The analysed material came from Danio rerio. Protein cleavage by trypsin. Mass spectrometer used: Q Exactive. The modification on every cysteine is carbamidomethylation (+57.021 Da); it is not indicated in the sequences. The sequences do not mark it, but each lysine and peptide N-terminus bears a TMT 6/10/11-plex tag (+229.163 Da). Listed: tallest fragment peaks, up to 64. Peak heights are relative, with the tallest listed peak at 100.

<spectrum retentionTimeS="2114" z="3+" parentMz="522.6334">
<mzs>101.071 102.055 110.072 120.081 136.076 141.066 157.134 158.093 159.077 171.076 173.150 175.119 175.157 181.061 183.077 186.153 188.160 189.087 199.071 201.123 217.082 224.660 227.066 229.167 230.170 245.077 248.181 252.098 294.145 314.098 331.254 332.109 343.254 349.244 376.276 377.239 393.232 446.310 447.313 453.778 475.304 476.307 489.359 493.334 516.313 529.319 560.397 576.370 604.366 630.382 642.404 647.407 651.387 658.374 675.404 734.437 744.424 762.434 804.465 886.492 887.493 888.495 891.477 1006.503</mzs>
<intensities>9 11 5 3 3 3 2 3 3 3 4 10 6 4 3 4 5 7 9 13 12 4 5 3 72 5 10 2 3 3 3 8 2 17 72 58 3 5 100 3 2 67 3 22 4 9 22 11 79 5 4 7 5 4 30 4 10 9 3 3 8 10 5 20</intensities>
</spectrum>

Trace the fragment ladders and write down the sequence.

At charge 3+, a precursor m/z of 522.6334 gives a neutral mass of 1564.878 Da.

Take water plus a proton (19.018) as the start and read the y series from the C-terminus:
y1 376.276: +357.258 = K(+229.16)
y2 447.313: +71.037 = A
y3 560.397: +113.084 = L/I
y5 804.465: +244.068 = possibly D + E (order not shown)
The whole peptide (MH+) lies 761.42 above the last y ion, matching an unassigned stretch

We read the b series from the N-terminus, starting from a proton (1.007):
b1 377.239: +376.232 = F with the terminal +229.16
b2 476.307: +99.068 = V
b3 604.366: +128.059 = Q
b4 675.404: +71.038 = A
b5 762.434: +87.030 = S
b6 891.477: +129.043 = E
b7 1006.503: +115.026 = D
Step from the last b ion to MH+ less water: 541.37 = an unassigned stretch

FVQASEDLAK matches; calculated mass 1564.887 Da. The masses do not tell L from I, so that choice is not read from the ladders.

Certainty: near certain
Ions assigned: 447.313 (y2); 604.366 (b3); 376.276 (y1); 230.170 (cleaved tag); 476.307 (b2); 377.239 (b1); 675.404 (b4); 560.397 (y3); 1006.503 (b7); 349.244 (a1); 217.082 (internal SE); 576.370 (a3); 102.055 (immonium E); 744.424 (b5-H2O); 101.071 (immonium Q); 762.434 (b5); 199.071 (internal SE-H2O); 332.109 (internal SED); 189.087 (internal SE-CO); 647.407 (a4); 245.077 (internal ED); 891.477 (b6); 227.066 (internal ED-H2O); 734.437 (a5); 658.374 (b4-NH3); 120.081 (immonium F); 804.465 (y5); 159.077 (internal AS); 314.098 (internal SED-H2O); 141.066 (internal AS-H2O)